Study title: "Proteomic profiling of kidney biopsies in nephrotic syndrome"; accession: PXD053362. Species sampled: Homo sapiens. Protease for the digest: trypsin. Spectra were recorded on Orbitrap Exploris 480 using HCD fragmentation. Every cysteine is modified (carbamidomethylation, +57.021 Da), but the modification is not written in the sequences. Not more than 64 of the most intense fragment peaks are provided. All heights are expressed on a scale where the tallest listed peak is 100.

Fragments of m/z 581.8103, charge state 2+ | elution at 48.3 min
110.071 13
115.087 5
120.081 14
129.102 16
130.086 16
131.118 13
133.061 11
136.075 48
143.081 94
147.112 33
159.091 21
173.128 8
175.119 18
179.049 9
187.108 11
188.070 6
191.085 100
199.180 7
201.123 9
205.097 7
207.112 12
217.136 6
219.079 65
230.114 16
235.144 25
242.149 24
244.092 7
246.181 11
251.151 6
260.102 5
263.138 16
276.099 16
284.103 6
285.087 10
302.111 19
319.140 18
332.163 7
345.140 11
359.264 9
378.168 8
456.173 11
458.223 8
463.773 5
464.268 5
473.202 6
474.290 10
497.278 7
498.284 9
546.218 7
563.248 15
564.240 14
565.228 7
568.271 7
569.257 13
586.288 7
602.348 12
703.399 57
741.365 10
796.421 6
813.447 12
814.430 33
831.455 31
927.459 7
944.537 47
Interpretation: SMLQTQDLVK [0.99]
Elemental formula: C49H87N13O17S
Backbone bonds with an ion: 8 of 9
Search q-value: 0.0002
Protein's organism: Homo sapiens
Observed mass: 1161.606 Da
Peptide ends: one end was not made by the enzyme
Marked peaks: 147.112 = y1 | 246.181 = y2 | 359.264 = y3 | 474.290 = y4 | 602.348 = y5 | 703.399 = y6 | 831.455 = y7 | 944.537 = y8 | 219.079 = b2 | 332.163 = b3 | 129.102 = y1-H2O | 130.086 = y1-NH3 | 813.447 = y7-H2O | 814.430 = y7-NH3 | 191.085 = a2 | 230.114 = int. QT | 242.149 = int. LQ | 244.092 = int. QD | 345.140 = int. TQD | 458.223 = int. TQDL